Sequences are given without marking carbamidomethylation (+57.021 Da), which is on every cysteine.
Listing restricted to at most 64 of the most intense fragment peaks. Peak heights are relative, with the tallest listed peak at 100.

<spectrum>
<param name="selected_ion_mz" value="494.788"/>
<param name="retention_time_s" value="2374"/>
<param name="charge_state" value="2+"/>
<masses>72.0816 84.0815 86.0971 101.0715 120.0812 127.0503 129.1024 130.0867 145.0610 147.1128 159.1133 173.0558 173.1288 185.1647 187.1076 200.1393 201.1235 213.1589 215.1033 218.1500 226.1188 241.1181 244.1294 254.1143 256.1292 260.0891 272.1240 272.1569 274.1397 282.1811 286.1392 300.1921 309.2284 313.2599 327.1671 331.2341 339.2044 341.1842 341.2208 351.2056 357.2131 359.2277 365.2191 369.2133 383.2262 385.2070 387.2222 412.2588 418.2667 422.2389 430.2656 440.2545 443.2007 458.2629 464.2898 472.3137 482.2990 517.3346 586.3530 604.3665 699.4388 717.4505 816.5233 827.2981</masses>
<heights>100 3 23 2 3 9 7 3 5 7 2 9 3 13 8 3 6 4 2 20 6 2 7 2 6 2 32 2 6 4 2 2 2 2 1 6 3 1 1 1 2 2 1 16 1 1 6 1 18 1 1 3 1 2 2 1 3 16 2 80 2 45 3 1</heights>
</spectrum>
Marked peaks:
- 147.1128: y(1)
- 218.1500: y(2)
- 331.2341: y(3)
- 418.2667: y(4)
- 517.3346: y(5)
- 604.3665: y(6)
- 717.4505: y(7)
- 359.2277: y(7)++
- 816.5233: y(8)
- 173.0558: b(2)
- 272.1240: b(3)
- 385.2070: b(4)
- 129.1024: y(1)-H2O
- 130.0867: y(1)-NH3
- 200.1393: y(2)-H2O
- 201.1235: y(2)-NH3
- 586.3530: y(6)-H2O
- 699.4388: y(7)-H2O
- 254.1143: b(3)-H2O
- 145.0610: a(2)
- 244.1294: a(3)
- 357.2131: a(4)
- 159.1133: internal SV-CO
- 185.1647: internal VL-CO
- 187.1076: internal SV
- 213.1589: internal VL
- 215.1033: internal DV
- 256.1292: internal SVS-H2O
- 274.1397: internal SVS
- 282.1811: internal VLS-H2O
- 300.1921: internal VLS
- 387.2222: internal LSVS
- 72.0816: imm V
- 84.0815: imm K-NH3
- 86.0971: imm L/I
Assignment: GDVLSVSIAK
Estimated confidence: 99%
Could also be: none
Modifications: none | Bond coverage: 8 of 9 | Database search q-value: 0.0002 | Protein: Small ribosomal subunit protein RACK1 (ASC1, P83774) | Residues: 109-118 | Species: Candida albicans | Order not shown by the fragments: G1-D2

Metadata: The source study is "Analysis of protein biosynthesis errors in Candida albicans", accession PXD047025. Sample origin: Candida albicans. The study develops mass spectrometry and bioinformatics pipelines to detect low-level amino acid misincorporation across the Candida albicans proteome. It compares a wild-type strain with an engineered strain that misincorporates leucine at high levels at CUG codons. Each lysate was split into 8 gel fractions, and the fractions were reinjected using exclusion lists. Sample details: strain: T0; genotype: wild type; material: cells; medium: YPD; time: exponential phase (OD 1.0-1.5). Enzyme used for proteolysis: trypsin. Which instrument? Q Exactive.